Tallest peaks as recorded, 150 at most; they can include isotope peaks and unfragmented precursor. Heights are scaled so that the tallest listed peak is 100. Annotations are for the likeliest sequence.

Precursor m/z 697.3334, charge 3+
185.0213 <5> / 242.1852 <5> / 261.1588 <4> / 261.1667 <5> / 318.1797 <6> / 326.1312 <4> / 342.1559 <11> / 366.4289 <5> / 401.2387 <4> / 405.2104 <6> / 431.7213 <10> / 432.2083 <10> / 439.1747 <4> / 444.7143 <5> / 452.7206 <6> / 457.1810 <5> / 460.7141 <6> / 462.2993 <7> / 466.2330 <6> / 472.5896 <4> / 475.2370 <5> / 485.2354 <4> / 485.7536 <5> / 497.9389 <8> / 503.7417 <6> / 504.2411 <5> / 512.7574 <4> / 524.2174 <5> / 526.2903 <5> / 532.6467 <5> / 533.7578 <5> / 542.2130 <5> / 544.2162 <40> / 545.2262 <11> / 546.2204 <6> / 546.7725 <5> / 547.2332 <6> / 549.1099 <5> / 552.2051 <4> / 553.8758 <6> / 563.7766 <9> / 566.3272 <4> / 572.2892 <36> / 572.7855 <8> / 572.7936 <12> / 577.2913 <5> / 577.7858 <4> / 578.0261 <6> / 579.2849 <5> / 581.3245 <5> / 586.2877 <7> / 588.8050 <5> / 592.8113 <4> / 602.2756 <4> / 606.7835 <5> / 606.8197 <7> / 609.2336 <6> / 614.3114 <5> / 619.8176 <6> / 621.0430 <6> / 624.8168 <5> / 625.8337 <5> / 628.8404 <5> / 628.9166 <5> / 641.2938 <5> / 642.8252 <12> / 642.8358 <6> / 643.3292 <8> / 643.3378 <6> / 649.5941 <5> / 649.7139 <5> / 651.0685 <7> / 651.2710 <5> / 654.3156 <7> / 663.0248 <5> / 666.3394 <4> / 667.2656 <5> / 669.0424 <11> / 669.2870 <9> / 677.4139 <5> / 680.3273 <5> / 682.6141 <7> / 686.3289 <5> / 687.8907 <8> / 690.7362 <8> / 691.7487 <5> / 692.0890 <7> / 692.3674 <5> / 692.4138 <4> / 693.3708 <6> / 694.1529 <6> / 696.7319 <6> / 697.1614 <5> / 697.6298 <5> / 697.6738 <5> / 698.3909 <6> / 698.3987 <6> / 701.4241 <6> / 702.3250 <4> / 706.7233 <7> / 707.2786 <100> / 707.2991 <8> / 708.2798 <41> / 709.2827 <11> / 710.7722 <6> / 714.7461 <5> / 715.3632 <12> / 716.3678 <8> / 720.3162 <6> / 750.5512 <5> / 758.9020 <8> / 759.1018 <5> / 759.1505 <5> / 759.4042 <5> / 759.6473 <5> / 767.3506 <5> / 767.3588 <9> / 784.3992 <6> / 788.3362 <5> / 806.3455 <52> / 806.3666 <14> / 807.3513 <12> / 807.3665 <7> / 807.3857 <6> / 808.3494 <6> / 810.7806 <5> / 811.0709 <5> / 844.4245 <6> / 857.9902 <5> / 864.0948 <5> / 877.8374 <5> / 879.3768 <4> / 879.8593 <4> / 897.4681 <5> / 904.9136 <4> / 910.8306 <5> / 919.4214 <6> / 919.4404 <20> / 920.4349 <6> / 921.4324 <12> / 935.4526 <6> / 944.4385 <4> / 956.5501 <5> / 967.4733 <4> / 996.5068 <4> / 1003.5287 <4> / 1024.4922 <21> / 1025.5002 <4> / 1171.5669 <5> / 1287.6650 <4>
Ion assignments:
mz,ion
342.1559,y2 +WH
457.1810,y3 +D
544.2162,y4 +S
707.2786,y5 +Y
806.3455,y6 +V
919.4214,y7 +L
533.7578,y8^2 +F
967.4733,b9
1024.4922,b10 +G
512.7574,b10^2
1171.5669,b11 +F
586.2877,b11^2
642.8252,b12^2 +L
692.3674,b13^2 +V
439.1747,y3-H2O
788.3362,y6-H2O
614.3114,b6-H2O
715.3632,b7-H2O
431.7213,b8-H2O^2
432.2083,b8-NH3^2
475.2370,b9-H2O^2
503.7417,b10-H2O^2
577.2913,b11-H2O^2
318.1797,GFL internal
405.2104,SGFL internal
552.2051,YSDW internal
504.2411,b10-H2O^2 iso1
643.3292,b12^2 iso1
708.2798,y5 iso1
709.2827,y5 iso2
716.3678,b7-H2O iso1
807.3513,y6 iso1
808.3494,y6 iso2
1025.5002,b10 iso1
Assignment: SIKTDSTFSGFLVYSDWH - strong, 90%
Modifications: none
Calculated mass: 2088.9793 Da
Explained intensity: 38%
Bond coverage: 8 of 17
Species: Mus musculus

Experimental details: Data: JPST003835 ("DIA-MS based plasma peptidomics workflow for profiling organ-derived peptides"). Sample: Mus musculus. Sample conditions: material: hippocampus; extract: endogenous peptide extract. Undigested sample; no protease applied. Measurements were performed with timsTOF HT as the instrument.